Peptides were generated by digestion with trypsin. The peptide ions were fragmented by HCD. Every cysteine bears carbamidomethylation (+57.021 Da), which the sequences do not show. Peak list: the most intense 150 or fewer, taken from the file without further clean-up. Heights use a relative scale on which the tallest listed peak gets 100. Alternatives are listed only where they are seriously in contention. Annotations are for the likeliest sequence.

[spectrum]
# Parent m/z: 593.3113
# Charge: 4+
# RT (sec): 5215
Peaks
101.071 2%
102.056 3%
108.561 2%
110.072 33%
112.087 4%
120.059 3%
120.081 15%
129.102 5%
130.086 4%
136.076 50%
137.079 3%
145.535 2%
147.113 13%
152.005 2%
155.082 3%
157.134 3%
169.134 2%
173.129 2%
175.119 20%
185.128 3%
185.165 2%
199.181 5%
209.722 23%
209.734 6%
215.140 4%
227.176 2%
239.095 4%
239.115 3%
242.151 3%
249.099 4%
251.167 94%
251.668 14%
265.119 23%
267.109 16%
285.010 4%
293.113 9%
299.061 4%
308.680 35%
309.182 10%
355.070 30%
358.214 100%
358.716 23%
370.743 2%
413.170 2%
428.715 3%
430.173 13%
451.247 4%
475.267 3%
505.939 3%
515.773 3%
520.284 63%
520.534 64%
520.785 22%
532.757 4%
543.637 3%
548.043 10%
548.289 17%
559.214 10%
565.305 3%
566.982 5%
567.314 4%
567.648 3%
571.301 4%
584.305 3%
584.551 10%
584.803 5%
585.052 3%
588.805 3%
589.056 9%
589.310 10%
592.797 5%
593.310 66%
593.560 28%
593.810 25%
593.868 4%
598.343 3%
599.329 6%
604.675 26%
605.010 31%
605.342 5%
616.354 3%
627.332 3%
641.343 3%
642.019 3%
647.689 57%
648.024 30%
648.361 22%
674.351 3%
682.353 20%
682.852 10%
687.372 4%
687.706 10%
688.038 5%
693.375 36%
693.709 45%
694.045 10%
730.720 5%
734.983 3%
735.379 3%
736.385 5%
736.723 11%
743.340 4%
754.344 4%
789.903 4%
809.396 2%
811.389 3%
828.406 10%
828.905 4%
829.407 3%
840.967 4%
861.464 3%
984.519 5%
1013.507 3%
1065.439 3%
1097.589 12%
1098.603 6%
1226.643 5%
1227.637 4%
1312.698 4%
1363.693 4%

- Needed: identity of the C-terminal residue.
  It is arginine (R).

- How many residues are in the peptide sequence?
  20 residues.

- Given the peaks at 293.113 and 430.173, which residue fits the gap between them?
  The separation is 137.060, consistent with histidine (H) at residue mass 137.059.

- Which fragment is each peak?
  175.12: y1; 251.17: y4++; 616.35: y5; 308.68: y5++; 358.21: y6++; 451.25: y8++; 515.77: y9++; 565.31: y10++; 566.98: y15+++; 604.68: y16+++; 647.69: y17+++; 693.38: y18+++; 520.28: y18++++; 736.39: y19+++; 293.11: b2; 430.17: b3; 559.21: b4; 743.34: b6; 428.72: b7++; 735.38: b12++; 828.41: b14++; 599.33: y5-NH3; 1013.51: y9-NH3; 840.97: y15-H2O++; 265.12: a2; 588.81: p-H2O++++; 589.06: p-NH3++++; 593.31: p++++; 157.13: internal LA-CO; 185.13: internal LA; 239.12: internal EH-CO; 249.10: internal EH-H2O; 267.11: internal EH; 101.07: Q immonium; 102.06: E immonium; 110.07: H immonium; 112.09: R-NH3 immonium; 136.08: Y immonium; 137.08: Y immonium isotope; 251.67: y4++ isotope; 309.18: y5++ isotope; 358.72: y6++ isotope; 520.53: y18++++ isotope; 520.79: y18++++ 2nd isotope; 567.31: y15+++ isotope; 567.65: y15+++ 2nd isotope; 589.31: p-NH3++++ isotope; 593.56: p++++ isotope; 593.81: p++++ 2nd isotope; 605.01: y16+++ isotope; 605.34: y16+++ 2nd isotope; 648.02: y17+++ isotope; 648.36: y17+++ 2nd isotope; 693.71: y18+++ isotope; 694.05: y18+++ 2nd isotope; 736.72: y19+++ isotope; 828.91: b14++ isotope; 829.41: b14++ 2nd isotope

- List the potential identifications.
  YEHELALRQTVEADVN(deam)GLRR (prob. 99%)